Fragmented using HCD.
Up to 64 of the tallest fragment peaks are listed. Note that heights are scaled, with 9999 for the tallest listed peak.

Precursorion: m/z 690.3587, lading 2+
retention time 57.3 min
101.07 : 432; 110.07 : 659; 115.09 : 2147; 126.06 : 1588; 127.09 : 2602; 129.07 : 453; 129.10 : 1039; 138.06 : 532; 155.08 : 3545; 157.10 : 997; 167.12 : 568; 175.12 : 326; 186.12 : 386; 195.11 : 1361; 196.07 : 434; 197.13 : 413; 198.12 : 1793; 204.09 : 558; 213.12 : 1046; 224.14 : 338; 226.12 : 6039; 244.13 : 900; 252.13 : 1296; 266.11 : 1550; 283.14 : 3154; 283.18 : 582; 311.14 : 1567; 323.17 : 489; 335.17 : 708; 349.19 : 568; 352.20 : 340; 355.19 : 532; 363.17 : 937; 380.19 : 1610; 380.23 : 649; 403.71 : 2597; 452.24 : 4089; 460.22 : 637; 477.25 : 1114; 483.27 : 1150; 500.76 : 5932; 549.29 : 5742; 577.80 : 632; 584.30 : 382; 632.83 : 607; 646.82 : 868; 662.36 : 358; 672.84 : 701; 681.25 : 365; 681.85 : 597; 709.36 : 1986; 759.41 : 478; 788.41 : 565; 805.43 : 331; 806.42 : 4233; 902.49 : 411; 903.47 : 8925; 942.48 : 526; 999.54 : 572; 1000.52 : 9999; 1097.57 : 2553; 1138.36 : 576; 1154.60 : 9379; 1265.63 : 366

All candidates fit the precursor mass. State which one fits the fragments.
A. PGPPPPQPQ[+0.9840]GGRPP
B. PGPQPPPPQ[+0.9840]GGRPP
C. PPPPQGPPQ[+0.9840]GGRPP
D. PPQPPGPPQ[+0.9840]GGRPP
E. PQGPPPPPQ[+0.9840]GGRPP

Option E.

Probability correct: 99%
Marked peaks: [(1000.52, "y10"), (1154.60, "y12"), (903.47, "y9"), (226.12, "b2"), (500.76, "y10^2+"), (549.29, "y11^2+"), (806.42, "y8"), (452.24, "y9^2+"), (155.08, "internal GP"), (283.14, "b3"), (127.09, "internal GP-28"), (403.71, "y8^2+"), (1097.57, "y11"), (709.36, "y7"), (198.12, "a2"), (380.19, "b4"), (266.11, "b3-17"), (195.11, "y2-18"), (252.13, "internal GPP"), (483.27, "y5"), (477.25, "b5"), (213.12, "y2"), (363.17, "b4-17"), (460.22, "b5-17"), (577.80, "y12^2+"), (632.83, "b13^2+"), (681.85, "parent-17^2+"), (349.19, "internal GPPP"), (355.19, "y7^2+"), (101.07, "immonium Q"), (584.30, "b12^2+"), (1265.63, "y13-17"), (352.20, "y3-17")]